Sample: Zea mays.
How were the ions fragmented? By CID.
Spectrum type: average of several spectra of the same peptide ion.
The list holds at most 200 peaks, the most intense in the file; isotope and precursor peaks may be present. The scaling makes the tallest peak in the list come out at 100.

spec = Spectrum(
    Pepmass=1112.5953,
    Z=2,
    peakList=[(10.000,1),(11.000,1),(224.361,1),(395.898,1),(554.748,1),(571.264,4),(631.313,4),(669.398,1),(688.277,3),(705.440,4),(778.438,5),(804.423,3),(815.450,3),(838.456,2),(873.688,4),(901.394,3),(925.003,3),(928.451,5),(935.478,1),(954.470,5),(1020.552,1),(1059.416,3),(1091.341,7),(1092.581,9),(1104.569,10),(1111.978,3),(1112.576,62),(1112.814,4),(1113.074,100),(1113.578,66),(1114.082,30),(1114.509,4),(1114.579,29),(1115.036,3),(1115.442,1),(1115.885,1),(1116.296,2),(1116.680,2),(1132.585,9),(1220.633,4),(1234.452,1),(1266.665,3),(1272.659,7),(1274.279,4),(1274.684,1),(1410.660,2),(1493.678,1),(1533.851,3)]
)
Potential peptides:
1. GGGPTHLAILSQPPDTIHGSLR (0.60)
2. another sequence or form (0.40)
Identified fragments: precursor++ isotope 1113.074, precursor++ 2nd isotope 1113.578, precursor++ 1112.576, precursor++ 3rd isotope 1114.082, y10 1092.581, b12 1132.585, y11 1220.633, y14 1533.851, b9 804.423